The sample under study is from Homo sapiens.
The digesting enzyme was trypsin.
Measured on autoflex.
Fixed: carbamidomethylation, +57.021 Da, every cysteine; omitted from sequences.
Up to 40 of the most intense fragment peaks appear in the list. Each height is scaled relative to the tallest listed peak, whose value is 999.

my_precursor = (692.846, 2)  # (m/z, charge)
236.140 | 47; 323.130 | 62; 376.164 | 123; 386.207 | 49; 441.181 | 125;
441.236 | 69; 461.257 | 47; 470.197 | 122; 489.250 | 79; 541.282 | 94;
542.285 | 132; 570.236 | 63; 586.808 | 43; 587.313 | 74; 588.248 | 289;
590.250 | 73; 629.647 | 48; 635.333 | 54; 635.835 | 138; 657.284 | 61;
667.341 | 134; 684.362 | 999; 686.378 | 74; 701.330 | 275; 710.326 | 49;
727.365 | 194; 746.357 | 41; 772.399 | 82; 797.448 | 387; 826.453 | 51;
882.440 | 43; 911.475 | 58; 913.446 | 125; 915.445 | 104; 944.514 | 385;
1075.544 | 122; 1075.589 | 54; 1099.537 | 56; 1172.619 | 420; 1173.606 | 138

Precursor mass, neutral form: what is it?
Result 1383.677 Da; calc: (m/z − 1.00728) × 2.

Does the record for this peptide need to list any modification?
No, nothing to report.

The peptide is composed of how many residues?
12 residues in total.

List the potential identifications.
DPPMFIPTPVDR (confidence 99%)

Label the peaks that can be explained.
684.362: y6; 1172.619: y10; 797.448: y7; 944.514: y8; 588.248: b5; 701.330: b6; 667.341: y6-NH3; 441.181: b4; 1075.544: y9; 489.250: int(PMFI); 587.313: y5; 570.236: b5-H2O; 635.333: y11 2+; 586.808: y10 2+

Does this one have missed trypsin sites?
Zero.

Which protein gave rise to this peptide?
Nuclear pore complex protein Nup205 (NUP205, Q92621), residues 1604 to 1615.